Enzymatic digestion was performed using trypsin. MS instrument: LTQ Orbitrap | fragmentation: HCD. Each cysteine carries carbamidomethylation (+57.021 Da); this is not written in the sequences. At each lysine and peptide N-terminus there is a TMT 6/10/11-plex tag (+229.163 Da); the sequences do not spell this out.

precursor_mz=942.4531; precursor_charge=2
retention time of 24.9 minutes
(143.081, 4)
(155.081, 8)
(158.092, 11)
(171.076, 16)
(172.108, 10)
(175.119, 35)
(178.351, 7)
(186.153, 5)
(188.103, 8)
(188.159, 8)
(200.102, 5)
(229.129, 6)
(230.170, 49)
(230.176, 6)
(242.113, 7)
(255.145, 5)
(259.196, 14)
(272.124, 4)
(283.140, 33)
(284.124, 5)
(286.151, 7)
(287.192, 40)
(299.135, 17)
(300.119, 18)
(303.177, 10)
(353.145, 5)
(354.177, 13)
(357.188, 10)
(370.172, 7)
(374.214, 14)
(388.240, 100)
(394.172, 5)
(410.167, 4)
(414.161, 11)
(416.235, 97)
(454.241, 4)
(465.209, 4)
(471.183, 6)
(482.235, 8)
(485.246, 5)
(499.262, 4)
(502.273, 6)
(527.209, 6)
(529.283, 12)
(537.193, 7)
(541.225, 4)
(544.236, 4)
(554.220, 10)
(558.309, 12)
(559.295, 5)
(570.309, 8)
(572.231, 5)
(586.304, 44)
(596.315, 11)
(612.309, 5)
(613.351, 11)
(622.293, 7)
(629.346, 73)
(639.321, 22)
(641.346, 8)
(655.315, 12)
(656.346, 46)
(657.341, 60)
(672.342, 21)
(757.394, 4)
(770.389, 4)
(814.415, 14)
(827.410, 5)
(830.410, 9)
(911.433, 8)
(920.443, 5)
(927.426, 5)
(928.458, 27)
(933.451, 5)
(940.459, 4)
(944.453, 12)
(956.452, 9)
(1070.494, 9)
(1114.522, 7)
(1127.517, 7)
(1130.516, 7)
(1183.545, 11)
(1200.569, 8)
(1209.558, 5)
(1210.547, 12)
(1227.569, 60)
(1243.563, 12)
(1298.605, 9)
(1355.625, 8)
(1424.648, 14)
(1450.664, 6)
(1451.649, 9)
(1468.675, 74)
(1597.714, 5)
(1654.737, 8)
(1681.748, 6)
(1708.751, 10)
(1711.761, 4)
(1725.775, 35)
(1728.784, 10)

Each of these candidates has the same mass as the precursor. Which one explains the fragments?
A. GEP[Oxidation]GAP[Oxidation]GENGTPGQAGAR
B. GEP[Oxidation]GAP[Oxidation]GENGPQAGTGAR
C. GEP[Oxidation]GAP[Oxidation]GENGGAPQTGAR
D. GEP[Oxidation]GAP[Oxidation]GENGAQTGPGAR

Option A, GEP[Oxidation]GAP[Oxidation]GENGTPGQAGAR. Matched b and y fragment ions: 25 for A, 21 for B, 22 for C and 22 for D.

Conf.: 90%
Assigned peaks:
388.24,a2
416.24,b2
1468.68,y16
629.35,a5
657.34,b5
1227.57,y13
230.17,intact tag
656.35,y7
586.30,b4
287.19,b1
175.12,y1
283.14,int(PGQ)
928.46,y10
300.12,int(EP[Oxidation]G)
299.14,int(GAP[Oxidation]G)
171.08,int(P[Oxidation]G)
374.21,y4
814.42,y9
259.20,a1
354.18,int(PGQA)
558.31,a4
529.28,b3
1210.55,b11-H2O
158.09,y1-NH3
414.16,int(P[Oxidation]GEN)
303.18,y3
172.11,int(QA-CO)
357.19,y4-NH3
956.45,b8
1070.49,b9
1298.61,y14
1451.65,y16-NH3
1355.63,y15
155.08,int(PG)
482.24,int(PGQAGA)
911.43,y10-NH3
370.17,int(NGTP)
286.15,y3-NH3
1114.52,y12
1127.52,b10
242.11,int(P[Oxidation]GA)
1450.66,y16-H2O
471.18,int(P[Oxidation]GENG)
229.13,y2-NH3
502.27,y5
827.41,b7
933.45,precursor-H2O^2
572.23,int(P[Oxidation]GENGT)
559.30,y6
1209.56,y13-H2O
485.25,y5-NH3
1597.71,y17
200.10,int(QA)
143.08,int(P[Oxidation]G-CO)
757.39,y8
541.23,int(P[Oxidation]GAP[Oxidation]GE)
770.39,b6